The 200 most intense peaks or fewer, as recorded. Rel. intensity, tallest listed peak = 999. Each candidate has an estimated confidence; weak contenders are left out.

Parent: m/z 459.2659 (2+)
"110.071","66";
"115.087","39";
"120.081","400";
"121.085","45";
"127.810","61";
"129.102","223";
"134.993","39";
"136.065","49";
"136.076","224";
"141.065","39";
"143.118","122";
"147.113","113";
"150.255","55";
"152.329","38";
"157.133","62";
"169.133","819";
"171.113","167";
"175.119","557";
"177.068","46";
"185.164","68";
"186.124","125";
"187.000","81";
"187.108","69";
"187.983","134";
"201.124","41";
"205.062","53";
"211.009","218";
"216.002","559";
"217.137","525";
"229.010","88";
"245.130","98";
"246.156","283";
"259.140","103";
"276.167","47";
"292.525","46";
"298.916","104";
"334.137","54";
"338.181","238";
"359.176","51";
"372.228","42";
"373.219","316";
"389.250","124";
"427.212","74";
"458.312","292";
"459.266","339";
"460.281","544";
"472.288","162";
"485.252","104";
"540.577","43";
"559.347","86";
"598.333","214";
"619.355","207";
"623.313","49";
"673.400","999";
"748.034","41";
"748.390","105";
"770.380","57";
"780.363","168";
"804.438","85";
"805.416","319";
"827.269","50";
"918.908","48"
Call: LMNVAITR - very strong
Mods: none | Monoisotopic mass: 916.5164 Da | Precursor mass error: +0.9 ppm | Intensity explained: 28% | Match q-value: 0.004 | Source protein: Helicase ATP-binding domain-containing protein (LOC100845695, I1ICZ5) | Residues: 910-917 | Species: Brachypodium distachyon | Stretches of unproven order: V4-A5
Explained peaks: 673.40 y6, 175.12 y1, 217.14 a2, 459.27 prec++, 389.25 y3, 259.14 y2-NH3, 245.13 b2, 804.44 y7, 359.18 b3, 276.17 y2, 372.23 y3-NH3

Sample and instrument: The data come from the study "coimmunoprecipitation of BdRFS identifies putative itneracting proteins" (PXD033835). This sample is of Brachypodium distachyon origin. Conditions of this sample: material: leaf; health: healthy; extract: co-immunoprecipitation eluate, in-gel trypsin digest. Proteolysis was carried out with trypsin. Run on Q Exactive HF. Where isotope peaks gave a fragment's charge, it was converted to its singly charged m/z.